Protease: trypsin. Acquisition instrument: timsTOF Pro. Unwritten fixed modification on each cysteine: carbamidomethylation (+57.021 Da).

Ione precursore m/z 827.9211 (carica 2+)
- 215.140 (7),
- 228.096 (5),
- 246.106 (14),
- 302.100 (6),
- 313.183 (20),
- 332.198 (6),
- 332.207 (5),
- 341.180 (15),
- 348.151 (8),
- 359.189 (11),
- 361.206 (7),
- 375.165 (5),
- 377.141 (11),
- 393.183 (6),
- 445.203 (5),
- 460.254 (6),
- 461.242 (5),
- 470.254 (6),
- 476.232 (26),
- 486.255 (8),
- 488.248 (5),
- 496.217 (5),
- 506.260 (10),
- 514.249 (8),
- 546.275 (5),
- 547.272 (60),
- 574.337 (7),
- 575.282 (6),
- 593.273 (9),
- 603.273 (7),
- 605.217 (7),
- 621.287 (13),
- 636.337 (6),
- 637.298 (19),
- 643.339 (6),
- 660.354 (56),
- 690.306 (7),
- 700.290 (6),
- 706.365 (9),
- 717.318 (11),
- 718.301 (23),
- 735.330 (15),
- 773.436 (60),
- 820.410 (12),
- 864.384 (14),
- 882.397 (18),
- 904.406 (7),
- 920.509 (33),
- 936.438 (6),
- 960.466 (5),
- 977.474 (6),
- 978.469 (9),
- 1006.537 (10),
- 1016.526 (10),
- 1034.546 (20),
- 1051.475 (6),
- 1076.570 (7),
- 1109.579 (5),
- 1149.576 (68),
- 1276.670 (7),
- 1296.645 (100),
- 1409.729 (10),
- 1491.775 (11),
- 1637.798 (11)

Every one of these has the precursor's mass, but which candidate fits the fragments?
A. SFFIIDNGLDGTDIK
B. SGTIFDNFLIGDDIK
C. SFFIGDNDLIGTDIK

Result: B, SGTIFDNFLIGDDIK. b and y ions matched to peaks: 0 for A, 14 for B and 0 for C.

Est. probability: 99%
Labelled peaks: [(547.27, "y5"), (660.35, "y6"), (773.44, "y7"), (920.51, "y8"), (1034.55, "y9"), (1149.58, "y10"), (1296.65, "y11"), (1409.73, "y12"), (246.11, "b3"), (359.19, "b4"), (506.26, "b5"), (621.29, "b6"), (735.33, "b7"), (882.40, "b8"), (228.10, "b3-18"), (341.18, "b4-18"), (488.25, "b5-18"), (603.27, "b6-18"), (717.32, "b7-18"), (718.30, "b7-17"), (864.38, "b8-18"), (977.47, "b9-18"), (215.14, "int TI"), (377.14, "int FDN")]